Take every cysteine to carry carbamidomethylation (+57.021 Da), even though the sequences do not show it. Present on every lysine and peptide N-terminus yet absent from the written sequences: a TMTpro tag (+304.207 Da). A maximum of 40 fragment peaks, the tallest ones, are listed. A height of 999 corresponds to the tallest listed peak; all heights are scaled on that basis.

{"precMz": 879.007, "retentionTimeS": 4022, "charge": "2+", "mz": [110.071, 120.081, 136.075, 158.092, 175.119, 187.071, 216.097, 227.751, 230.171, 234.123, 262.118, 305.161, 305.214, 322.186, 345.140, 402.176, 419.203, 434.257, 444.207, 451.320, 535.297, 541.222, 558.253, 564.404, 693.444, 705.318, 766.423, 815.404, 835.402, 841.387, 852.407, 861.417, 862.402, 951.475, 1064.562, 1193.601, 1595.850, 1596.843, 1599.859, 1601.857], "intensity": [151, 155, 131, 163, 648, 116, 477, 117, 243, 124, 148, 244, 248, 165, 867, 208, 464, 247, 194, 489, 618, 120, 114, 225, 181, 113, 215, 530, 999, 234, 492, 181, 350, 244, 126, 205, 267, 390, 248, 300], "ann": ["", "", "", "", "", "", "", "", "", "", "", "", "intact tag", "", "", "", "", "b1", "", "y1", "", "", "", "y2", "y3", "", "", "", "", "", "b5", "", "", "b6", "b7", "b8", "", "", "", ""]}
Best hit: EMTADVIELK (confidence 0.99)
Modified residues: only the fixed ones; Explained intensity: 21%; Cleavages seen: 6 of 9; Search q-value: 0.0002

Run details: The sample was obtained from Homo sapiens. Protease: trypsin. Precursor fragmentation: HCD.